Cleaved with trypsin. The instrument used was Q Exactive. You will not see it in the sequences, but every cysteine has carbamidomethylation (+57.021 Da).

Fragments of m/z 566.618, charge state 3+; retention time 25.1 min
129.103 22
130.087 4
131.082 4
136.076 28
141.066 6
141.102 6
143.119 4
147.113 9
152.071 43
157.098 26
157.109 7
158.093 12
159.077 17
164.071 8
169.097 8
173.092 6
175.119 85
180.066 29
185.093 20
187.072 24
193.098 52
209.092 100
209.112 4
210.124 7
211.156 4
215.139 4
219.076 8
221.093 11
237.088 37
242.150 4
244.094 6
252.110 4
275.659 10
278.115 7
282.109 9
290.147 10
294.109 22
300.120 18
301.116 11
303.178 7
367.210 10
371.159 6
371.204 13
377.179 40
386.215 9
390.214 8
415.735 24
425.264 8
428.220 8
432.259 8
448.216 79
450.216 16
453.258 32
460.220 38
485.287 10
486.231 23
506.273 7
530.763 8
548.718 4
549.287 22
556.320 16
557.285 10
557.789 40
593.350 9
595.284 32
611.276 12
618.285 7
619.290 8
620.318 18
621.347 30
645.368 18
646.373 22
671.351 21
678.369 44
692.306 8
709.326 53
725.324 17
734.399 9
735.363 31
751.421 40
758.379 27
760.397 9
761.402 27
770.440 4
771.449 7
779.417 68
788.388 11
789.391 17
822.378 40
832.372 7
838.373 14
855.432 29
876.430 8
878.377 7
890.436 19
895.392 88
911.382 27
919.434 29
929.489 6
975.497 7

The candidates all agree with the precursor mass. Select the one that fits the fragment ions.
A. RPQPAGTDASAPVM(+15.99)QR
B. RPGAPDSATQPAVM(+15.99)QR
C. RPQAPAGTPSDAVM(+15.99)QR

Answer: C
The b and y ion matches total 5 for A, 5 for B and 14 for C.

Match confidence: near certain, 99%
Peak identities: 175.12 = y1, 779.42 = b8, 678.37 = b7, 822.38 = y7, 751.42 = a8, 460.22 = y8^2, 453.26 = b4, 621.35 = b6, 919.43 = y8, 855.43 = y8-CH4SO, 761.40 = b8-H2O, 758.38 = y7-CH4SO, 549.29 = y4, 671.35 = y6-CH4SO, 620.32 = y5, 300.12 = internal-PSD, 450.22 = y3, 556.32 = y5-CH4SO, 158.09 = y1-NH3, 275.66 = b5^2, 485.29 = y4-CH4SO, 386.22 = y3-CH4SO, 593.35 = a6, 282.11 = internal-PSD-H2O, 425.26 = a4, 428.22 = y8-CH4SO^2, 390.21 = b8^2, 530.76 = b11-H2O^2, 303.18 = y2, 157.11 = y1-H2O, 371.16 = internal-PSDA